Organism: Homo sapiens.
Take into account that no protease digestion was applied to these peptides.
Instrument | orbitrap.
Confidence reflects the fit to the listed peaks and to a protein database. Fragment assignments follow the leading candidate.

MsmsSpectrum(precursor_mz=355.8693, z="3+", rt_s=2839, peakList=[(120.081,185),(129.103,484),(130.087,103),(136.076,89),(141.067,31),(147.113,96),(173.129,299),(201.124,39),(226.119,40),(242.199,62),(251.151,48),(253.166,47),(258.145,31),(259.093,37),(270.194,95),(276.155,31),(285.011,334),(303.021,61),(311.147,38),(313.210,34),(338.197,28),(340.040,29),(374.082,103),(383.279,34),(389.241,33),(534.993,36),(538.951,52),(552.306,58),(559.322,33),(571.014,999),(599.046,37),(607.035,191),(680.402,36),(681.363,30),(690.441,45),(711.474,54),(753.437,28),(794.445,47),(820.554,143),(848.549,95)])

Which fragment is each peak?
129.10 (y1-H2O), 130.09 (y1-NH3), 136.08 (immonium Y), 147.11 (y1), 173.13 (a2), 201.12 (b2), 258.15 (y2-H2O), 276.16 (y2), 389.24 (y3), 552.31 (y4), 680.40 (y5), 794.45 (y6)

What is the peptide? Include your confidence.
SLANKYLEK, high, 99%

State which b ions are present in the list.
b2.

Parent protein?
Flavin-containing monooxygenase 5 (FMO5, P49326), residues 251 to 259.

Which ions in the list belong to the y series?
y1, y2, y3, y4, y5 and y6.

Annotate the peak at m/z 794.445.
At m/z 794.445 the ion is y6, which denotes the last 6 residues (NKYLEK), charge 1+.